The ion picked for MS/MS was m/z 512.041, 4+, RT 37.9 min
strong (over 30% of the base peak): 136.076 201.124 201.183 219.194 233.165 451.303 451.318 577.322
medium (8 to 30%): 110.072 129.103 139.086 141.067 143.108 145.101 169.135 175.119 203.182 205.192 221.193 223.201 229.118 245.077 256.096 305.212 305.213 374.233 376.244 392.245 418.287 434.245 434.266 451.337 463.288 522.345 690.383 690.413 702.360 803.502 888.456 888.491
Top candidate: (+304.21)-SANILLDEDFTAK(+304.21)
Match confidence: high, 99%
PTMs: an iTRAQ 8-plex tag on the N-terminus and an iTRAQ 8-plex tag on K13
Elemental formula: C77[13C]14H149N21[15N]2O29
Calculated monoisotopic mass: 2044.1302 Da
Explained intensity: 29%
Source protein: Interleukin-1 receptor-associated kinase 4 (IRAK4, A0ABI7XXW8)
Precursor neutral mass: 2044.135 Da
Residues whose order the peaks leave open: L6-T11
Peak identities:
intact tag: 305.213
b1: 392.245
y5-H2O(2+): 434.245
y1: 451.318
b2: 463.288
y2: 522.345
b3: 577.322
b4: 690.413
b5: 803.502

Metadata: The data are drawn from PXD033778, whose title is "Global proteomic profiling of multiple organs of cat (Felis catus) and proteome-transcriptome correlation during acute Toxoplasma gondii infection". Sample organism: Felis catus. The sample: time: 7 days post-infection. Protease used: trypsin. The instrument in this experiment was TripleTOF 5600.